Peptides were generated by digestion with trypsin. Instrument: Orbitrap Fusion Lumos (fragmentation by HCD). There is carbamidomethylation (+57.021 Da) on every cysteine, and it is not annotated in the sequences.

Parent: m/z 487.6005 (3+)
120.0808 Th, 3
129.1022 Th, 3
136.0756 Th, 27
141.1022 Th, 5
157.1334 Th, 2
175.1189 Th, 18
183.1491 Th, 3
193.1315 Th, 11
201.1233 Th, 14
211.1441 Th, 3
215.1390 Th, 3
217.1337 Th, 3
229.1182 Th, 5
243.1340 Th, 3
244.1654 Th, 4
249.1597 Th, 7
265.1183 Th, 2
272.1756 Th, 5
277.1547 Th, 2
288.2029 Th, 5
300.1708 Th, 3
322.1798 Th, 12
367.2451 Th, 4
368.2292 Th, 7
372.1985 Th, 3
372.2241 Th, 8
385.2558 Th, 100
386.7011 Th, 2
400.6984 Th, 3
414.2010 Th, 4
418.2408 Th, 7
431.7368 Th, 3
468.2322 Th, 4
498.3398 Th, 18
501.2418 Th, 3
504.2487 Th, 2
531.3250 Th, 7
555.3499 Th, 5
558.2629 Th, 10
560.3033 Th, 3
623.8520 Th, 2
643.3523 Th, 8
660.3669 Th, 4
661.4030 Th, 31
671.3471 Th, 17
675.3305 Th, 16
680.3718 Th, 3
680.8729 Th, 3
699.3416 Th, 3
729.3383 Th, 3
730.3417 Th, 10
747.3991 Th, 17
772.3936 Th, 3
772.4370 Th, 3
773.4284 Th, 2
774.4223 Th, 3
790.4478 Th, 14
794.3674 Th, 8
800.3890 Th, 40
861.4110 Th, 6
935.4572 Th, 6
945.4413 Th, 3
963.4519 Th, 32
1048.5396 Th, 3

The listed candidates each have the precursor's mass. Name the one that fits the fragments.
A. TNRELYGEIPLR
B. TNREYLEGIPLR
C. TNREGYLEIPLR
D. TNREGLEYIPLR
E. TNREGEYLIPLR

Candidate D. b and y ions matched: 9 for A, 9 for B, 10 for C, 15 for D and 10 for E.

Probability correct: 0.99
Ion assignments: immonium Y at 136.0756; y1 at 175.1189; int(IP-CO) at 183.1491; y3²⁺ at 193.1315; int(IP) at 211.1441; int(LE-CO) at 215.1390; int(LE) at 243.1340; int(YI-CO) at 249.1597; int(YI) at 277.1547; y2 at 288.2029; y3-H2O at 367.2451; y3-NH3 at 368.2292; b3 at 372.1985; y3 at 385.2558; b7²⁺ at 400.6984; y4 at 498.3398; b4 at 501.2418; b5 at 558.2629; a6 at 643.3523; y5 at 661.4030; b6 at 671.3471; y11²⁺ at 680.3718; y11²⁺ iso1 at 680.8729; a7 at 772.3936; y6-H2O at 772.4370; y6 at 790.4478; b7 at 800.3890; a8 at 935.4572; b8-H2O at 945.4413; b8 at 963.4519